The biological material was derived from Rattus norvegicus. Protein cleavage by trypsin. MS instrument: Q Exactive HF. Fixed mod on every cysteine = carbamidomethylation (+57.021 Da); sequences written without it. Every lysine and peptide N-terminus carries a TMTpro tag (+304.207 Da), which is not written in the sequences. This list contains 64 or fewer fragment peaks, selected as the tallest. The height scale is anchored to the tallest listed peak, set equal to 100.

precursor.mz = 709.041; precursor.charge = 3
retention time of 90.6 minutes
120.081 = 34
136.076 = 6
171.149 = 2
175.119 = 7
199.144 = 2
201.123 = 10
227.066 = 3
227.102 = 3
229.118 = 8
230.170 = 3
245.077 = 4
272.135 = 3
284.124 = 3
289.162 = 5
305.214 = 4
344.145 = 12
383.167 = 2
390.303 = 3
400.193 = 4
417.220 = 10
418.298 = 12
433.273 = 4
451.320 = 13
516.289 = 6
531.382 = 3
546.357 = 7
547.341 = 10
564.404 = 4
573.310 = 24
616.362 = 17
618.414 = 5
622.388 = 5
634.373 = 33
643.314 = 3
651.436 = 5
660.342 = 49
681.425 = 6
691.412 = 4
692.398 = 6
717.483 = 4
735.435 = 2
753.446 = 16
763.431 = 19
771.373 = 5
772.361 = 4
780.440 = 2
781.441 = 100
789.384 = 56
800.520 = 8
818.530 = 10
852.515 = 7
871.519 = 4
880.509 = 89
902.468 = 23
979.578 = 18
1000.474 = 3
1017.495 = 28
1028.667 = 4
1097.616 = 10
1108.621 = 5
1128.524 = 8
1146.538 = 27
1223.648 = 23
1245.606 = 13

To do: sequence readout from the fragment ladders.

Since the precursor at m/z 709.041 has charge 3+, its neutral mass is 2124.101 Da.

With water plus a proton (19.018) as the starting point, the y ladder from the C-terminus reads:
y1 175.119: +156.101 = R
y2 289.162: +114.043 = N
y3 417.220: +128.058 = Q
y4 516.289: +99.069 = V
y5 573.310: +57.021 = G
y6 660.342: +87.032 = S
y7 789.384: +129.042 = E
y8 902.468: +113.084 = L/I
y9 1017.495: +115.027 = D
y10 1146.538: +129.043 = E
y11 1245.606: +99.068 = V
Gap between the last y ion and the whole peptide (MH+): 879.50 = a gap, not read here

b ions, from the N-terminus, starting at a proton (1.007):
b1 418.298: +417.291 = L/I with the terminal +304.21
b2 547.341: +129.043 = E
b3 634.373: +87.032 = S
b4 781.441: +147.068 = F
b5 880.509: +99.068 = V
b6 979.578: +99.069 = V
b7 1108.621: +129.043 = E
b8 1223.648: +115.027 = D

Record: peptide IESFVVEDIESGVQNR, matched; mass 2124.102 Da, calculated. These steps cannot tell L from I.

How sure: 0.99
Matched peaks: 120.08 = F immonium; 171.15 = VV-CO internal; 175.12 = y(1); 199.14 = VV internal; 201.12 = VE-CO internal; 227.07 = ED-H2O internal; 229.12 = VE internal; 245.08 = ED internal; 272.14 = y(2)-NH3; 289.16 = y(2); 305.21 = tag ion; 344.15 = VED internal; 390.30 = a(1); 400.19 = y(3)-NH3; 417.22 = y(3); 418.30 = b(1); 516.29 = y(4); 547.34 = b(2); 573.31 = y(5); 616.36 = b(3)-H2O; 634.37 = b(3); 643.31 = y(6)-NH3; 660.34 = y(6); 753.45 = a(4); 763.43 = b(4)-H2O; 771.37 = y(7)-H2O; 772.36 = y(7)-NH3; 781.44 = b(4); 789.38 = y(7); 852.52 = a(5); 880.51 = b(5); 902.47 = y(8); 979.58 = b(6); 1000.47 = y(9)-NH3; 1017.50 = y(9); 1108.62 = b(7); 1128.52 = y(10)-H2O; 1146.54 = y(10); 1223.65 = b(8); 1245.61 = y(11)